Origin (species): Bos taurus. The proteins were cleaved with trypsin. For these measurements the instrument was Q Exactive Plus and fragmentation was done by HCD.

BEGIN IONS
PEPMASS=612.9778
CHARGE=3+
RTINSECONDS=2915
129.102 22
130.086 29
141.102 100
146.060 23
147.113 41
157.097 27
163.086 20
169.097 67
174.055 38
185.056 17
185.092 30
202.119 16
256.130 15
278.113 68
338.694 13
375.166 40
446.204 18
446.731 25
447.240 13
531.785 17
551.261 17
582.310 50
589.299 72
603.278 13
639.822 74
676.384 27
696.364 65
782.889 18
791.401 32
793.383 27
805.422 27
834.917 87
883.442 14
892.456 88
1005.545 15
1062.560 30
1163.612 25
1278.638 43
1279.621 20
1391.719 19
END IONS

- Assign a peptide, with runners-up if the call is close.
  - APSW(kyn)IDTGLSEMRLEK (strong, 90%)

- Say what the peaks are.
  129.102 is y1-H2O, 130.086 is y1-NH3, 141.102 is a2, 147.113 is y1, 157.097 is int PS-CO, 169.097 is b2, 185.092 is int PS, 256.130 is b3, 278.113 is int SW(kyn), 338.694 is y5++, 375.166 is int PSW(kyn), 446.204 is b4, 446.731 is y7++, 531.785 is y9++, 582.310 is y10++, 589.299 is y15+++, 603.278 is int PSW(kyn)ID, 639.822 is y11++, 676.384 is y5, 696.364 is y12++, 782.889 is y13-NH3++, 791.401 is y13++, 805.422 is y6, 834.917 is y14++, 883.442 is y15++, 892.456 is y7, 1005.545 is y8, 1062.560 is y9, 1163.612 is y10, 1278.638 is y11, 1391.719 is y12